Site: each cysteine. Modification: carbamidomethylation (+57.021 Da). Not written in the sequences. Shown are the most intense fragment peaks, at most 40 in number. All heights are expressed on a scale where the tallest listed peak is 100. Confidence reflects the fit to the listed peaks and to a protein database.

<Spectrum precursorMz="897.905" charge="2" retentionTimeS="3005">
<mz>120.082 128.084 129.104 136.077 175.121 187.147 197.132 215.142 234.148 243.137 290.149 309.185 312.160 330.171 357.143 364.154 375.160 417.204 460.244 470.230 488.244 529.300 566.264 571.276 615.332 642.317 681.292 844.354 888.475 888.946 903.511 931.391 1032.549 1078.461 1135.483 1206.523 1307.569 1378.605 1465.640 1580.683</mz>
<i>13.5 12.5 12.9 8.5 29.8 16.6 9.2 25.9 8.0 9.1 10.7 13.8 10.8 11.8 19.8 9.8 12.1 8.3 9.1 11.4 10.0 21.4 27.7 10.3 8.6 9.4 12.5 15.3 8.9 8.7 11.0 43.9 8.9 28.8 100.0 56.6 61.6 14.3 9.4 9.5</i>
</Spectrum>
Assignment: LTDSATAGFSYDFEDR
Confidence: very strong
Modified residues: none
Chemical formula: C78H111N19O30
Monoisotopic mass: 1793.7744 Da
From protein: Alpha-keto-acid decarboxylase (RAK27_02495, A0AAW9JPW6)
Location: 283-298
Protein's organism: Carnobacterium maltaromaticum
Measured neutral mass: 1793.795 Da
Peak labels: 120.082 [immonium F], 136.077 [immonium Y], 175.121 [y1], 187.147 [a2], 197.132 [b2-H2O], 215.142 [b2], 290.149 [y2], 312.160 [b3-H2O], 330.171 [b3], 417.204 [b4], 460.244 [a5], 470.230 [b5-H2O], 488.244 [b5], 566.264 [y4], 571.276 [b6-H2O], 642.317 [b7-H2O], 681.292 [y5], 844.354 [y6], 931.391 [y7], 1078.461 [y8], 1135.483 [y9], 1206.523 [y10], 1307.569 [y11], 1378.605 [y12], 1465.640 [y13], 1580.683 [y14]

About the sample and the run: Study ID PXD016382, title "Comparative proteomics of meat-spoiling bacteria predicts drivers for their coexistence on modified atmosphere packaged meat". Protease: trypsin. These are HCD spectra acquired on Q Exactive HF-X.